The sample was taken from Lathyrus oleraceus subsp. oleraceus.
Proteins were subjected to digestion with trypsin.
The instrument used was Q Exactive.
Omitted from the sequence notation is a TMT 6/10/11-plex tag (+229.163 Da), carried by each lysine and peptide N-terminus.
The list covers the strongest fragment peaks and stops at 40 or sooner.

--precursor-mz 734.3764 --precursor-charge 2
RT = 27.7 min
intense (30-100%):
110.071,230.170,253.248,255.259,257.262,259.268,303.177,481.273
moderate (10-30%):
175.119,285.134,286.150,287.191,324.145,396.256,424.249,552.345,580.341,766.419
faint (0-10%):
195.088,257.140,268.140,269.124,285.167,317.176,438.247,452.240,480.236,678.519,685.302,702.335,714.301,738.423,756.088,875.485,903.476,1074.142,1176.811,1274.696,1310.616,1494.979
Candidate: GHGVWHFDQR
Conf.: almost certain
Other possibilities: nothing close
Error: +0.8 ppm; Intensity explained: 58%; Backbone bonds with an ion: 8 of 9; Observed mass: 1466.738 Da
Peak assignments: 175.119 y1, 303.177 y2, 702.335 y5, 287.191 b1, 424.249 b2, 481.273 b3, 580.341 b4, 766.419 b5, 903.476 b6, 452.240 b6++, 285.167 y2-H2O, 286.150 y2-NH3, 685.302 y5-NH3, 396.256 a2, 552.345 a4, 738.423 a5, 875.485 a6, 195.088 internal HG, 257.140 internal HF-CO, 285.134 internal HF, 324.145 internal WH, 480.236 internal HGVW, 110.071 Imm-H, 230.170 whole tag